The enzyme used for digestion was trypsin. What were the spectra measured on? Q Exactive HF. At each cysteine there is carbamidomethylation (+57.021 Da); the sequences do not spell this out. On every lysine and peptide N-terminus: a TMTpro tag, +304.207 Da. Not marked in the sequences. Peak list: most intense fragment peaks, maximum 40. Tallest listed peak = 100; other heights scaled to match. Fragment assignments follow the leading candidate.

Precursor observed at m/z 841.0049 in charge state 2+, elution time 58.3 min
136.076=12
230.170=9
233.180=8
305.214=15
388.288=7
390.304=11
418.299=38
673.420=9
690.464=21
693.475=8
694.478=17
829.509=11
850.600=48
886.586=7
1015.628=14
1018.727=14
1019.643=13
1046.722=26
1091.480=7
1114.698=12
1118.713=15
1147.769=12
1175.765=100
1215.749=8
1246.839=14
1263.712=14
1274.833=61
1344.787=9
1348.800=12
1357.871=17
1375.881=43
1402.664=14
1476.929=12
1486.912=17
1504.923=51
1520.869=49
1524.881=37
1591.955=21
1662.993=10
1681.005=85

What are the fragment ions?
305.214,intact tag
390.304,a_1
418.299,b_1
850.600,b_2
1018.727,a_4
1046.722,b_4
1147.769,a_5
1175.765,b_5
1246.839,a_6
1263.712,y_9
1274.833,b_6
1357.871,b_7-H2O
1375.881,b_7
1476.929,a_8
1486.912,b_8-H2O
1504.923,b_8
1591.955,b_9
1681.005,precursor

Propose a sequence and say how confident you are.
IKPVEVTESA
Probability: 0.99